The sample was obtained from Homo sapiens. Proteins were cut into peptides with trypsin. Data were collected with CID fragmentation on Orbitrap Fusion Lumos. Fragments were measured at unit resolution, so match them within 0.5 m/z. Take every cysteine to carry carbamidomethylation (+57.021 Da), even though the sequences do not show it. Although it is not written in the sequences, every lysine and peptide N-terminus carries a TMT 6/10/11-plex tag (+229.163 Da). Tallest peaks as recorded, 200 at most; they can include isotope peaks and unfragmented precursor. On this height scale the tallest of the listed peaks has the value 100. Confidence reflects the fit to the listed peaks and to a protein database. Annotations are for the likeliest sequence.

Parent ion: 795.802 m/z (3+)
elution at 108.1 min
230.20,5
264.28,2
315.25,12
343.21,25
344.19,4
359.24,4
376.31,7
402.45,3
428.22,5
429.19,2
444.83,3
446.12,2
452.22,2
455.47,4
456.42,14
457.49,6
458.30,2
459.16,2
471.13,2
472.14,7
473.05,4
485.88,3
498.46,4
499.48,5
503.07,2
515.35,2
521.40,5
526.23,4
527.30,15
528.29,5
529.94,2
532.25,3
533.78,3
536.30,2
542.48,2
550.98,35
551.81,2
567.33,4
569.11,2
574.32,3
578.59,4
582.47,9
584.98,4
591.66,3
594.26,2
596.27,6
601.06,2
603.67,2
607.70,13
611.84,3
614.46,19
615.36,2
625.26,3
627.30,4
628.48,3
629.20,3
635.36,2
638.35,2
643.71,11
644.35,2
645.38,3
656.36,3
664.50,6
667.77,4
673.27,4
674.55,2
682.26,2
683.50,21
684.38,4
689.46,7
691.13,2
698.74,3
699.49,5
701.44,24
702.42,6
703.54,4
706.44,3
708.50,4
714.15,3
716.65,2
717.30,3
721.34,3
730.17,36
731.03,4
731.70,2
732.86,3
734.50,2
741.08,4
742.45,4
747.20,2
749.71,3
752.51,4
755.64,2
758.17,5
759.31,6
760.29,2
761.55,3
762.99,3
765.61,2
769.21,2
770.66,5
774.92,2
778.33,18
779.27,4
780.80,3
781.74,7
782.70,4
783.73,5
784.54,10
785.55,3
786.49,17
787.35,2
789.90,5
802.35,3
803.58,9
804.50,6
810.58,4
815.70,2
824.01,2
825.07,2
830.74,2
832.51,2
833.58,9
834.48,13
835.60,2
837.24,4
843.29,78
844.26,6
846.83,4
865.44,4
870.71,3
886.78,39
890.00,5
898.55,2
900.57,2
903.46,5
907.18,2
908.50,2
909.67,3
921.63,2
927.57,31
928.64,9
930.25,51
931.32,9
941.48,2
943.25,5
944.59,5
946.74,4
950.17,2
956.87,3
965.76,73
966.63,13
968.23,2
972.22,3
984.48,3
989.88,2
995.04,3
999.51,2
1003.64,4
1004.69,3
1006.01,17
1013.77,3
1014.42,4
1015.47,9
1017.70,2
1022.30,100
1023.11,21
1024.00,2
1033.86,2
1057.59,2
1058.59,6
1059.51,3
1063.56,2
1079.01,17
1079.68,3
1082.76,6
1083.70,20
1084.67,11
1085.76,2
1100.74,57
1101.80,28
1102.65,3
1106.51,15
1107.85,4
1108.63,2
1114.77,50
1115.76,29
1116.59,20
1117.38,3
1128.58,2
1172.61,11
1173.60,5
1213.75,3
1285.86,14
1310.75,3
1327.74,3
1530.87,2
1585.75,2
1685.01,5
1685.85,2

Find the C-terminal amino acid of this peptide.
Lysine, written K.

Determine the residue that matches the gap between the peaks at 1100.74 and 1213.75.
The two peaks differ by 113.01; this matches leucine or isoleucine (L/I), residue mass 113.08.

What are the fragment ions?
y1: 376.31
y3: 645.38
y5: 803.58
y7: 1003.64
y8: 1100.74
y8++: 550.98
y9: 1213.75
y9++: 607.70
y11++: 730.17
y13: 1685.01
y13++: 843.29
y14++: 886.78
y15++: 930.25
y16++: 965.76
y17++: 1022.30
b1: 343.21
b2: 456.42
b3: 527.30
b4: 614.46
b5: 701.44
b8: 1058.59
b9: 1172.61
b10: 1285.86
b10++: 643.71
b17++: 1006.01
y5-NH3: 786.49
y8-NH3: 1083.70
a1: 315.25
y13-NH3++ or y13-H2O++: 834.48
b7 or b16++: 927.57
b2 iso1: 457.49
b3 iso1: 528.29
b4 iso1: 615.36
b5 iso1: 702.42
y5-NH3 iso1: 787.35
y7 iso1: 1004.69
b8 iso1: 1059.51
y8-NH3 iso1: 1084.67
y8 iso1: 1101.80
b9 iso1: 1173.60
y13 iso1: 1685.85

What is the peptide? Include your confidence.
IIASSPEMNLPTVSALRK
Certainty: almost certain, 99%
Alternative assignments: none in contention

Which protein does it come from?
Pyrroline-5-carboxylate reductase 2 (PYCR2, Q96C36), residues 30 to 47.

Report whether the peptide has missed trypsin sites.
1 altogether: after R17.

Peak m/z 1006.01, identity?
At m/z 1006.01 the ion is b17++, which denotes the first 17 residues (IIASSPEMNLPTVSALR), charge 2+.

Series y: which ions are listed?
y1, y3, y5, y7, y8, y9, y11, y13, y14, y15, y16 and y17.